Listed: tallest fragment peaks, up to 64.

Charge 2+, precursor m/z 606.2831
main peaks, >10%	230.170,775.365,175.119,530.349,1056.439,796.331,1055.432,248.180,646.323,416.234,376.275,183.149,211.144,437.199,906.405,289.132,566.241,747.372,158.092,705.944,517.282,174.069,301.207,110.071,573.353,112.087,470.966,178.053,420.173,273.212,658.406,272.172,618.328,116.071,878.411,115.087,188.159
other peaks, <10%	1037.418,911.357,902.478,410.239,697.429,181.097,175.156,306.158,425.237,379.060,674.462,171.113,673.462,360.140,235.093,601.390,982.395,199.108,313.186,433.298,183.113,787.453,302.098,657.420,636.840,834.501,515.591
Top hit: (tmt)-ADTEEMMR
Confidence in the match: high, 99%
Modified residues: a TMT 6/10/11-plex tag on the N-terminus
Bond coverage: 7 of 7
Precursor neutral mass: 1210.552 Da
Order not shown by the fragments: none
Assigned peaks: imm. R-NH3 = 112.087; y1-NH3 = 158.092; y1 = 175.119; cleaved tag = 230.170; a1 = 273.212; y2-NH3 = 289.132; b1 = 301.207; y2 = 306.158; int. TEE = 360.140; b2 = 416.234; y3-NH3 = 420.173; y3 = 437.199; b3 = 517.282; y4 = 566.241; a4 = 618.328; b4 = 646.323; a5 = 747.372; b5 = 775.365; y6 = 796.331; a6 = 878.411; b6 = 906.405; y7 = 911.357

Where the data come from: Protease: trypsin.